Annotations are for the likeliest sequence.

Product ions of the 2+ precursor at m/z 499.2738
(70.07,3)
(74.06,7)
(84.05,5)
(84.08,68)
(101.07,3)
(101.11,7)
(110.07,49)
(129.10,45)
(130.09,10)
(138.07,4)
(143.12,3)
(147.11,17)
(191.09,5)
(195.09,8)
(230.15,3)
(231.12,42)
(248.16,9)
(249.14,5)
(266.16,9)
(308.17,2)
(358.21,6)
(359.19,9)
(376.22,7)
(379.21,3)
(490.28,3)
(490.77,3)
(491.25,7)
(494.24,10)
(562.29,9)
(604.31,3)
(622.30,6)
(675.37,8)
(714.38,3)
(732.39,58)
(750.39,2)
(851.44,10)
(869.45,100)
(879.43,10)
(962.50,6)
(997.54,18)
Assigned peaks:
  147.11 y1
  248.16 y2
  376.22 y3
  491.25 y4
  562.29 y5
  675.37 y6
  732.39 y7
  869.45 y8
  266.16 b2
  750.39 b7
  851.44 b8
  129.10 y1-H2O
  130.09 y1-NH3
  230.15 y2-H2O
  358.21 y3-H2O
  359.19 y3-NH3
  714.38 y7-H2O
  249.14 b2-NH3
  101.11 a1
  490.28 parent-H2O++
  490.77 parent-NH3++
  997.54 parent
  195.09 internal HG
  308.17 internal HGL
  379.21 internal HGLA
  74.06 imm T
  84.05 imm Q-NH3
  84.08 imm K-NH3
  101.07 imm Q
  110.07 imm H
Hits:
#1 KHGLADQTK: 99%
Molecular formula: C42H72N14O14
Precursor error: -2.2 ppm
Matched intensity: 84%
Backbone bonds with an ion: 8 of 8
From protein: Glucose-6-phosphate 1-dehydrogenase (zwf, A0ABY3ZA83)
Residues: 151-159
Order not fixed by the main ion series: none

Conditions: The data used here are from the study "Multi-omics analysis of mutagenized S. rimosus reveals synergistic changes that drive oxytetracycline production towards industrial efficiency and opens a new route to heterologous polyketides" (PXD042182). This one is from Streptomyces rimosus subsp. rimosus. Experimental condition: material: cells. The digesting enzyme was trypsin. Acquisition instrument: Q Exactive HF. Note that fragments of known charge are reported as if singly charged.